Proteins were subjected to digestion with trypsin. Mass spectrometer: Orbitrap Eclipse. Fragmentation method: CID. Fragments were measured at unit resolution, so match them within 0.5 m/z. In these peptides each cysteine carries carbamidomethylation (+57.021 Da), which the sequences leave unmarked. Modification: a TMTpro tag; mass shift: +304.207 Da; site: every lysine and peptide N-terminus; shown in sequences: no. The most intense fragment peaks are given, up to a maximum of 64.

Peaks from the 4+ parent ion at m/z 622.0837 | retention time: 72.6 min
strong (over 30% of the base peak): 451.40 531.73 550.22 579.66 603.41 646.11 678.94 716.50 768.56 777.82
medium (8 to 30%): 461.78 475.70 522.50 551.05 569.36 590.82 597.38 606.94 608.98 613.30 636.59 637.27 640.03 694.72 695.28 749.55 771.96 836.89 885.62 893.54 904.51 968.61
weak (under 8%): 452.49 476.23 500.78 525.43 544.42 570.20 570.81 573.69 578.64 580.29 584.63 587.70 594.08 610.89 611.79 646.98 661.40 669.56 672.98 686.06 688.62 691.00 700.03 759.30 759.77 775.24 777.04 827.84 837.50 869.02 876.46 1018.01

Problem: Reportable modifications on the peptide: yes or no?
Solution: The answer is no.

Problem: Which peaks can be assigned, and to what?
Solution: y6+ 893.54 | y8++ 544.42 | y10++ 637.27 | y11++ 695.28 | y13++ 836.89 | y14++ 885.62 | y14+++ 590.82 | y15+++ 640.03 | b2+ 569.36 | b3+ 716.50 | b7++ 606.94 | b9++ 700.03 | b11+++ 531.73 | b5++ or y7++ 475.70 | y12++ or b10++ 768.56

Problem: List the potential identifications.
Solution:
- TYFPHFDVSHGSAQVKG (99%)

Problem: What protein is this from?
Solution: Hemoglobin subunit alpha (Hba, P01942), residues 42 to 58 (not unique: other genes encoding it, 8).

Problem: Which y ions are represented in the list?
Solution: y6, y8, y10, y11, y13, y14 and y15.

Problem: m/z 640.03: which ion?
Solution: The ion observed at m/z 640.03 is y15+++. It represents the last 15 residues (FPHFDVSHGSAQVKG), charge 3+.